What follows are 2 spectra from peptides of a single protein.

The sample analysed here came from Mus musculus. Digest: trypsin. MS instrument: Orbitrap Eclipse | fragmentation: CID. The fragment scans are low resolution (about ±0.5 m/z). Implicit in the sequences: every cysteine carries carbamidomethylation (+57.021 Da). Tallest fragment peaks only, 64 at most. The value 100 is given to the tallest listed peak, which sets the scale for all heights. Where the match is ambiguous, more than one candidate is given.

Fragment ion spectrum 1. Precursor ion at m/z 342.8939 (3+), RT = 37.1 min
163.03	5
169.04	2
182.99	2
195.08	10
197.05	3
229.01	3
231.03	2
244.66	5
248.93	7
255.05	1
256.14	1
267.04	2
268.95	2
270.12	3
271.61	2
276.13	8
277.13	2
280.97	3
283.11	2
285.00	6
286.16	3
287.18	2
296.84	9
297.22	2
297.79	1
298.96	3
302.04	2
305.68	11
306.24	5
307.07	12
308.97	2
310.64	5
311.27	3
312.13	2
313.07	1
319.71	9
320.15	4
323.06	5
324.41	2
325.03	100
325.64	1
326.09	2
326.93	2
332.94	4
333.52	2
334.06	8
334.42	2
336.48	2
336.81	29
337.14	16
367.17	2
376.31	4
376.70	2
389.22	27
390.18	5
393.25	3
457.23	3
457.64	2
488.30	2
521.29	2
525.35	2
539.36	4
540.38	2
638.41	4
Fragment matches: 195.08 y3^2, 276.13 y2, 319.71 b6^2, 336.81 y6^2, 389.22 y3, 390.18 y3 13C, 539.36 b5, 638.41 b6
Rank 1: LKLPSVLTR (prob. 99%)

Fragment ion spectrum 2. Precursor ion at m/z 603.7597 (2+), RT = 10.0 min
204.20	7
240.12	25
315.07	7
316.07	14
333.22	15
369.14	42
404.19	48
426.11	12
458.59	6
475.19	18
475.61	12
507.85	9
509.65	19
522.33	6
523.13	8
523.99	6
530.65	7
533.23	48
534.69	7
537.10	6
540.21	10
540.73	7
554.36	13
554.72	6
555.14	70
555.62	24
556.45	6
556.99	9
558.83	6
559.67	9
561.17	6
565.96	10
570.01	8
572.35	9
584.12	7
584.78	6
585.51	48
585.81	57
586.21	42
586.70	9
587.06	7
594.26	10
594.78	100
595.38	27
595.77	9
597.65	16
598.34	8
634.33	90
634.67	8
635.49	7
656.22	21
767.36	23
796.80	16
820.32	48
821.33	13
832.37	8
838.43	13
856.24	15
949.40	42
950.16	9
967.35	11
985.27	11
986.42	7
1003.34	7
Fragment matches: 204.20 y2, 240.12 b2-18, 315.07 y3-18, 316.07 y3-17, 333.22 y3, 369.14 b3-18, 404.19 y4, 426.11 b4-18, 475.19 y9^2, 533.23 y5, 555.14 b5-18, 594.78 parent-18^2, 634.33 y6, 656.22 b6-18, 820.32 y8, 821.33 y8 13C, 856.24 b8-18, 949.40 y9, 985.27 b9-18, 1003.34 b9
Rank 1: EQEGETEAEGK (prob. 99%)

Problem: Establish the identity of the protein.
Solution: Sodium/potassium/calcium exchanger 1 (Slc24a1, Q91WD8).

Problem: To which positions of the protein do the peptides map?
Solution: LKLPSVLTR (614-622), EQEGETEAEGK (763-773).

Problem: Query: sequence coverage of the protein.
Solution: A total of 20 of 1130 residues (2%).